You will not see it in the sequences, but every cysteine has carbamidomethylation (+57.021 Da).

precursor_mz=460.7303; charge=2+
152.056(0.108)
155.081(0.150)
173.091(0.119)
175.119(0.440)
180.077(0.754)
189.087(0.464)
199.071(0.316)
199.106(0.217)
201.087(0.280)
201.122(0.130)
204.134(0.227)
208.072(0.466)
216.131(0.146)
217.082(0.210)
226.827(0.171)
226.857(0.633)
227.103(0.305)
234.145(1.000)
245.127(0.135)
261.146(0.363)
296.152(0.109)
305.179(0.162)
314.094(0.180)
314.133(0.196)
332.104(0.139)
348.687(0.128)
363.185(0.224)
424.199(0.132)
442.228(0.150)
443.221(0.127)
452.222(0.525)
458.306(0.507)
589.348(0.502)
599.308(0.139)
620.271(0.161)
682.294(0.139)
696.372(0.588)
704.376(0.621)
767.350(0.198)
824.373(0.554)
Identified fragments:
175.119 → y1+ +R
458.306 → y4+ +GLL
589.348 → y5+ +M
704.376 → y6+ +D
217.082 → b2+ +DT
332.104 → b3+ +D
199.071 → b2-H2O+
314.094 → b3-H2O+
189.087 → a2+
Candidate: DTDMGLLR
Certainty: confident
Could also be: none
PTMs: none
Intensity explained: 28%
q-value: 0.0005
Measured neutral mass: 919.446 Da
Order not shown by the fragments: D1-T2, G5-L7

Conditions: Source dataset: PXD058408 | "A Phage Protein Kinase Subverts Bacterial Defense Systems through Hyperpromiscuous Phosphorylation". The sample was prepared from Escherichia coli. Experimental condition: material: cells. Digestion protease: trypsin. Fragmentation type: HCD.